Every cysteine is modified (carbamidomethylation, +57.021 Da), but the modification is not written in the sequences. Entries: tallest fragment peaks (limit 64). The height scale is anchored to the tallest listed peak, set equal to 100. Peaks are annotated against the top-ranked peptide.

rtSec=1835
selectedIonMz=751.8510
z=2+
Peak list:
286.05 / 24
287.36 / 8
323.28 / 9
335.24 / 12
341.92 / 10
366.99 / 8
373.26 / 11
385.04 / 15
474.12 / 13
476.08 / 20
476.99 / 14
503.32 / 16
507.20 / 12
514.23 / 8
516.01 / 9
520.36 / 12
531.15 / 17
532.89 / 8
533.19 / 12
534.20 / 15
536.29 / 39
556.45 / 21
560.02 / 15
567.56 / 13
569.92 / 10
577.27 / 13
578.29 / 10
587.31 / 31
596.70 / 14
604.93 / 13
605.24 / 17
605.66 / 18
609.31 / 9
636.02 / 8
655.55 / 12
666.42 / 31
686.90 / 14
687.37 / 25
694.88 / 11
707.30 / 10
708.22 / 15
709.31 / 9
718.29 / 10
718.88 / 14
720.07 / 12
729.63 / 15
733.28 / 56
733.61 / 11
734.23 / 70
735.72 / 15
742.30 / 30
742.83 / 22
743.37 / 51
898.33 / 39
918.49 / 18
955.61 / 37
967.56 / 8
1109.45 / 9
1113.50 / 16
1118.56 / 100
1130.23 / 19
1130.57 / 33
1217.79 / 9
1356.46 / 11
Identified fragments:
b3	286.05
y3	373.26
b4	385.04
a5	520.36
b5-NH3	531.15
y4	536.29
y9(2+)	560.02
b6-H2O	587.31
b6	605.24
y10(2+)	609.31
y11(2+)	666.42
prec-H2O(2+)	742.83
y7	898.33
y8	955.61
b9	967.56
b10-NH3	1113.50
y9	1118.56
b10	1130.57
y10	1217.79
b12	1356.46
Proposed peptides: {"GNNVYGPHQYPEK": "99%"}
Molecular formula: C67H95N19O21 | Mass error: -5.0 ppm | Matched intensity: 41% | Cleavages seen: 8 of 12 | Protein: NAD(P)-binding domain-containing protein (AB1Y20_022834, A0AB34JEV9) | Protein's organism: Prymnesium parvum

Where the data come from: Material from Prymnesium parvum was analysed. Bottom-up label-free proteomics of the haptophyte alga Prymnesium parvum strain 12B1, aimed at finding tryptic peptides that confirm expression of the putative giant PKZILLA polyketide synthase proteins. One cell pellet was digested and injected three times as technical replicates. Sample details: strain: 12B1; material: lyophilized cell pellet; extract: tryptic peptides (urea/SDS lysate). Proteolytic enzyme: trypsin. Data were collected with CID fragmentation on Orbitrap Fusion. The fragment scans are low resolution (about ±0.5 m/z).